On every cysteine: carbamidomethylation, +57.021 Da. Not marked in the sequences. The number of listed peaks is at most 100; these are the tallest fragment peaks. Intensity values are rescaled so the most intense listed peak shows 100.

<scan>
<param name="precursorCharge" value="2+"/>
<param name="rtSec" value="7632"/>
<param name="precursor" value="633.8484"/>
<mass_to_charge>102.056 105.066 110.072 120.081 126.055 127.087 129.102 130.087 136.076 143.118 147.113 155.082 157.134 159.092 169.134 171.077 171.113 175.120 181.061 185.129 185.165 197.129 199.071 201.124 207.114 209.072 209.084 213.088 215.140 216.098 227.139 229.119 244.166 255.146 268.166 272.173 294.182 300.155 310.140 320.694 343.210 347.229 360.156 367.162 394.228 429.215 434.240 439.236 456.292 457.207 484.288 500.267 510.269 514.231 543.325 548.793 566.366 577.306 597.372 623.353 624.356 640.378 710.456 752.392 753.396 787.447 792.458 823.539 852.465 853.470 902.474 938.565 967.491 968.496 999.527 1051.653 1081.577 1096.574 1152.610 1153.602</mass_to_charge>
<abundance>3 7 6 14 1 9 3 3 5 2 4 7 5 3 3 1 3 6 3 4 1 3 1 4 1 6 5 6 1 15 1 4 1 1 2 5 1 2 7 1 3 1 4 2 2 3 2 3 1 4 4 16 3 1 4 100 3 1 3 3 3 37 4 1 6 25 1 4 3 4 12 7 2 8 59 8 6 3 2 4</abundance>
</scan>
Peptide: LGPPDFPSLAPR [99%]
Elemental formula: C59H91N15O16; Matched intensity: 68%; Backbone bonds with an ion: 11 of 11; Species: Homo sapiens; Measured neutral mass: 1265.682 Da
What each peak is: y10²⁺ 548.793, y9 999.527, y6 640.378, y7 787.447, y9²⁺ 500.267, imm(F) 120.081, y8 902.474, GP-CO internal 127.087, GP internal 155.082, PPD internal 310.140, PD internal 213.088, y1 175.120, LA-CO internal 157.134, y2 272.173, LA internal 185.129, PPDF internal 457.207, y11 1153.602, SL internal 201.124, y5 543.325, PDF internal 360.156, b2 171.113, y10 1096.574, y3 343.210, y6-NH3 623.353, a2 143.118, b3 268.166, GPPD internal 367.162, y7²⁺ 394.228, y2-NH3 255.146, y6²⁺ 320.694, y11²⁺ 577.306, y4 456.292

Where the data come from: The sample under study is from Homo sapiens. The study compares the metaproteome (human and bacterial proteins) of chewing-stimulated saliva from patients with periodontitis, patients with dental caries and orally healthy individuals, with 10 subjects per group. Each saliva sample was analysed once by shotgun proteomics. Sample details: material: stimulated saliva; extract: LysC and trypsin digest; method: nano-LC C18 reversed phase, Q Exactive HF, top12 DDA HCD. Frag. method: HCD.